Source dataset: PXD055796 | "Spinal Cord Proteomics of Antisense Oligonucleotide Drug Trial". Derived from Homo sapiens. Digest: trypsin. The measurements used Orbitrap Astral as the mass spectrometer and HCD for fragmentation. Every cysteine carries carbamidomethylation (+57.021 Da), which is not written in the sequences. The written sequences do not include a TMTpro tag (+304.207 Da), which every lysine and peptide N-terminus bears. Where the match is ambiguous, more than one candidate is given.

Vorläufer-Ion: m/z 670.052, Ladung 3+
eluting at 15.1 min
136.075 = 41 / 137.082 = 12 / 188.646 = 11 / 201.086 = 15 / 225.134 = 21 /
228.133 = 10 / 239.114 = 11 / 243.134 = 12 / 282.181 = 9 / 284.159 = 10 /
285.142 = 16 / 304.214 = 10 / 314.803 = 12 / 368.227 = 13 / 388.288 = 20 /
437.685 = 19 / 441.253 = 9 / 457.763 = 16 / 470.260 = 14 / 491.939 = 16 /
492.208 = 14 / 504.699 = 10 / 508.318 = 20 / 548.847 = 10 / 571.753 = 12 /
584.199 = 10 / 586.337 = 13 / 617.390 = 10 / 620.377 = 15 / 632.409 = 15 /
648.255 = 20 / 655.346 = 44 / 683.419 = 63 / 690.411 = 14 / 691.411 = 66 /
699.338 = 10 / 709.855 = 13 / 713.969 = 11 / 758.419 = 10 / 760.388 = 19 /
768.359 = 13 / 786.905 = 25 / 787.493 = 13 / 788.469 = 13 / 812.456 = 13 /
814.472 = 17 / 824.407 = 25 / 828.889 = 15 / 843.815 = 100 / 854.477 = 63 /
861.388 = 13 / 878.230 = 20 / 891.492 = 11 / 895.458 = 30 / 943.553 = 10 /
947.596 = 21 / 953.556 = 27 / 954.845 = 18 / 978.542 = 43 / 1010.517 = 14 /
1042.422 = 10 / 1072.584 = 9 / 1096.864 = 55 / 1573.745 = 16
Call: LMAAYVQLMPALVQR (high)
Modified residues: only the fixed ones; Molecular formula: C85[13C]7H155N21[15N]2O22S2; Cleavages seen: 6 of 14; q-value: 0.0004; Protein: Mitochondrial import inner membrane translocase subunit Tim10 B (TIMM10B, Q9Y5J6); Residues whose order the peaks leave open: L1-A3, Q7-L8, P10-R15
Assignments:
136.08 Y immonium
282.18 internal PAL
620.38 b3
683.42 y6
691.41 b4
814.47 y7
854.48 b5
953.56 b6